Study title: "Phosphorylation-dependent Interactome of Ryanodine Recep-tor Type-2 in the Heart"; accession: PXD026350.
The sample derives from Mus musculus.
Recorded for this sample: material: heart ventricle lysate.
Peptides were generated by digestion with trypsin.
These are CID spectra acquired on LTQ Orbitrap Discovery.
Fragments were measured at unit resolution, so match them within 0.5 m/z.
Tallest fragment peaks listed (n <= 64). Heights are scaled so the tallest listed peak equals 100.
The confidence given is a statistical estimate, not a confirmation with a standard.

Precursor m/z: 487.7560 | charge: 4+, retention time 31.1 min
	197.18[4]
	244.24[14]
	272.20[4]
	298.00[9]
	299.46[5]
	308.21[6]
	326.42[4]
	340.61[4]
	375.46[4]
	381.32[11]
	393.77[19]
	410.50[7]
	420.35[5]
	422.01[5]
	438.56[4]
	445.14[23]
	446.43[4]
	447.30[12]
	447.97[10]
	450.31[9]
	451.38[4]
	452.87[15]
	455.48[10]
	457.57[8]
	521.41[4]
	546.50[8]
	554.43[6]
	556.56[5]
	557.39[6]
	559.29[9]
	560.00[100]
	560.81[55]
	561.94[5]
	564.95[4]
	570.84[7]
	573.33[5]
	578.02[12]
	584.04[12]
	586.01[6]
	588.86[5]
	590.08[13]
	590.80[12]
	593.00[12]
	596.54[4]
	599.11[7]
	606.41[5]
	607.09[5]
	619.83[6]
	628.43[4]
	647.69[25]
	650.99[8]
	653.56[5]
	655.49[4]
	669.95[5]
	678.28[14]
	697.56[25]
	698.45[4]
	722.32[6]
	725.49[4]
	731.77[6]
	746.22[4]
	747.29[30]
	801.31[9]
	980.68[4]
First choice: (cam)-DVGKVVDSDRPEGSKFR
Confidence: 0.70
Runners-up: D(cam)VGKVVDSDRPEGSKFR [0.05]
The peaks do not settle the modification site.
Identified fragments under the best match: 244.24 a2+, 272.20 b2+, 298.00 y5++, 393.77 y10+++, 450.31 y3+, 546.50 y9++, 560.00 y15+++, 564.95 b10++, 590.08 y10++, 593.00 y16+++, 647.69 y11++, 655.49 b6+, 678.28 b12++